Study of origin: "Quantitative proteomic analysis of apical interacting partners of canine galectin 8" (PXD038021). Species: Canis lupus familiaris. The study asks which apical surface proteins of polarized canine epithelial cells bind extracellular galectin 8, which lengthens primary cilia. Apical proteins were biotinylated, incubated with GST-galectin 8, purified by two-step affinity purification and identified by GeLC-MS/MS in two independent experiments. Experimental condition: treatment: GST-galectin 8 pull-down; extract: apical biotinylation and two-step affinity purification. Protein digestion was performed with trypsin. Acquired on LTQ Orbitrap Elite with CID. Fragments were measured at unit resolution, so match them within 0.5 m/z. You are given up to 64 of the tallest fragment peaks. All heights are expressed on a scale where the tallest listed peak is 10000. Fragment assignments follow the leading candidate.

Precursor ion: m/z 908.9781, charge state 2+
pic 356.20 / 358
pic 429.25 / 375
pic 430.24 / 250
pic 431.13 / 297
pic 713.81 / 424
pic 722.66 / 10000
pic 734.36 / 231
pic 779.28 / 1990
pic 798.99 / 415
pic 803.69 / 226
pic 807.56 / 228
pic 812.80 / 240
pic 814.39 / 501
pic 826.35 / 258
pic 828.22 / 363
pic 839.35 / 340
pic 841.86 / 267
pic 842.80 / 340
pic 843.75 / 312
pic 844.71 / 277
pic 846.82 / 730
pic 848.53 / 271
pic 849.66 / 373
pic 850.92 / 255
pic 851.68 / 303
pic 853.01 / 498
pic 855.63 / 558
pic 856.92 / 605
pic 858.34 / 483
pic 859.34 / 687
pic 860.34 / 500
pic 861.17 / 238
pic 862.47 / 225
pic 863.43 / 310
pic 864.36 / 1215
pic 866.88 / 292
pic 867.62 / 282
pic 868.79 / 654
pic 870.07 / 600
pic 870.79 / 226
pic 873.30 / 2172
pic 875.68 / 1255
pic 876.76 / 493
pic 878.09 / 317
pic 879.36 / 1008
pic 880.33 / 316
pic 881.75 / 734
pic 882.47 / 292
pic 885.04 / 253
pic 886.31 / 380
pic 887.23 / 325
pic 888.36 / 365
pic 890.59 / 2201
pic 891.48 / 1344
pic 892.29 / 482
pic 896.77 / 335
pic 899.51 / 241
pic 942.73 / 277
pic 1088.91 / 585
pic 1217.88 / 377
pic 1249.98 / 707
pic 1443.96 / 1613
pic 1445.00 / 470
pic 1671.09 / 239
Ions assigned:
y12++ 722.66
y13++ 779.28
y7 875.68
y7 M+1 876.76
b8 942.73
y10 1217.88
y12 1443.96
y12 M+1 1445.00
b14 1671.09
ID: FLLPEENVC(+71.04)NEVLVK
Match probability: 0.45
Runners-up: none of these (0.55)
Observed mass: 1815.942 Da